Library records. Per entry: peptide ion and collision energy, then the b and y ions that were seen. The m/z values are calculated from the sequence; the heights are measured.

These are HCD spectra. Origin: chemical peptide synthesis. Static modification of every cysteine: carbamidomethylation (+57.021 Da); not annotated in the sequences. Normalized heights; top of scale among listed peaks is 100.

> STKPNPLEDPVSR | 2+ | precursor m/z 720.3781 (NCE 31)
pic 175.119 intensité 5.0 <y_1>
pic 189.087 intensité 5.0 <b_2>
pic 317.182 intensité 5.0 <b_3>
pic 414.235 intensité 3.0 <b_4>
pic 456.743 intensité 7.0 <y_8(2+)>
pic 458.272 intensité 54.0 <y_4>
pic 513.764 intensité 3.0 <y_9(2+)>
pic 528.278 intensité 5.0 <b_5>
pic 562.291 intensité 9.0 <y_10(2+)>
pic 573.299 intensité 8.0 <y_5>
pic 626.338 intensité 16.0 <y_11(2+)>
pic 702.342 intensité 9.0 <y_6>
pic 815.426 intensité 3.0 <y_7>
pic 912.479 intensité 44.0 <y_8>
pic 982.484 intensité 12.0 <b_9>
pic 1026.521 intensité 8.0 <y_9>
pic 1123.574 intensité 100.0 <y_10>

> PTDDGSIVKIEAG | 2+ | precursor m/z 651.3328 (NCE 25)
pic 147.076 intensité 16.0 <y_2>
pic 199.108 intensité 39.0 <b_2>
pic 276.119 intensité 16.0 <y_3>
pic 314.135 intensité 23.0 <b_3>
pic 389.203 intensité 13.0 <y_4>
pic 429.162 intensité 41.0 <b_4>
pic 457.235 intensité 3.0 <b_9(2+)>
pic 486.183 intensité 7.0 <b_5>
pic 513.777 intensité 32.0 <b_10(2+)>
pic 517.298 intensité 41.0 <y_5>
pic 573.215 intensité 19.0 <b_6>
pic 578.298 intensité 100.0 <b_11(2+)>
pic 602.806 intensité 2.0 <y_12(2+)>
pic 613.817 intensité 73.0 <b_12(2+)>
pic 616.366 intensité 33.0 <y_6>
pic 686.299 intensité 27.0 <b_7>
pic 729.451 intensité 15.0 <y_7>
pic 785.368 intensité 48.0 <b_8>
pic 816.483 intensité 11.0 <y_8>
pic 873.504 intensité 24.0 <y_9>
pic 913.463 intensité 20.0 <b_9>
pic 988.531 intensité 13.0 <y_10>
pic 1026.547 intensité 24.0 <b_10>
pic 1103.558 intensité 39.0 <y_11>
pic 1155.589 intensité 14.0 <b_11>
pic 1204.606 intensité 19.0 <y_12>

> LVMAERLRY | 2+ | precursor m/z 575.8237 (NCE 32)
pic 182.081 intensité 100.0 <y_1>
pic 213.160 intensité 76.3 <b_2>
pic 304.187 intensité 42.4 <y_4(2+)>
pic 338.182 intensité 6.8 <y_2>
pic 344.200 intensité 13.6 <b_3>
pic 404.227 intensité 8.5 <y_6(2+)>
pic 415.237 intensité 6.8 <b_4>
pic 451.266 intensité 10.2 <y_3>
pic 469.747 intensité 32.2 <y_7(2+)>
pic 485.287 intensité 57.6 <b_8(2+)>
pic 519.282 intensité 30.5 <y_8(2+)>
pic 607.367 intensité 8.5 <y_4>
pic 700.381 intensité 18.6 <b_6>
pic 736.410 intensité 8.5 <y_5>
pic 807.447 intensité 8.5 <y_6>
pic 938.488 intensité 35.6 <y_7>
pic 1037.556 intensité 11.9 <y_8>